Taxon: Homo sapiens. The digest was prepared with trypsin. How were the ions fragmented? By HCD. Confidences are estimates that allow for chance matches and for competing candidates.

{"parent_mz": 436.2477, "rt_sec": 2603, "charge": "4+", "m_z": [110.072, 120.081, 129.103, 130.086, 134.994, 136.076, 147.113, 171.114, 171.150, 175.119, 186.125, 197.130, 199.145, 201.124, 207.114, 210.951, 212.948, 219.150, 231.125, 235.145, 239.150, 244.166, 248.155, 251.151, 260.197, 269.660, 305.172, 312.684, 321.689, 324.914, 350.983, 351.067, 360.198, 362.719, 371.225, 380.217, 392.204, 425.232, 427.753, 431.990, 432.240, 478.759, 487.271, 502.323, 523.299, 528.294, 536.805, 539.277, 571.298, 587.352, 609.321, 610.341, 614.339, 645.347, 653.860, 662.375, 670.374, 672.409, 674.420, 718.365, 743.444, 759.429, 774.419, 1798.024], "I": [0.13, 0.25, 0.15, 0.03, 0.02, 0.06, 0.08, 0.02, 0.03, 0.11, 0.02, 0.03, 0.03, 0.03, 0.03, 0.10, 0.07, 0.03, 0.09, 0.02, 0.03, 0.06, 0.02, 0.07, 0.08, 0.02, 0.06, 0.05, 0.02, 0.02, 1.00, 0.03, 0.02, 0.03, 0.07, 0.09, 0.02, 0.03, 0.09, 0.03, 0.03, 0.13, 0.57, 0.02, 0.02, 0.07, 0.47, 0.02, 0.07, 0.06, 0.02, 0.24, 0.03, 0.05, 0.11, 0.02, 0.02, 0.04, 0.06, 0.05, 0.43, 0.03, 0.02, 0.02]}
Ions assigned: 175.119: y1 +R, 360.198: y3 +QG, 571.298: y5 +PN, 718.365: y6 +F, 487.271: y8 2+ +VR, 536.805: y9 2+ +V, 610.341: y10 2+ +F, 653.860: y11 2+ +S, 186.125: b2 +GK, 523.299: b5 +HLS, 670.374: b6 +F, 478.759: y8-NH3 2+, 528.294: y9-NH3 2+, 645.347: y11-NH3 2+, 305.172: b3-H2O, 431.990: precursor-NH3 4+, 171.150: internal VV-CO, 199.145: internal VV, 201.124: internal LS, 251.151: internal HL, 110.072: Imm-H, 120.081: Imm-F, 432.240: precursor-NH3 4+ M+1
Shortlist:
  GKHLSFVVRFPNQGR	secure, 99%
Calculated mass: 1740.9536 Da; Precursor error: +4.6 ppm; Explained intensity: 45%; Backbone bonds with an ion: 9 of 14; Protein's organism: Homo sapiens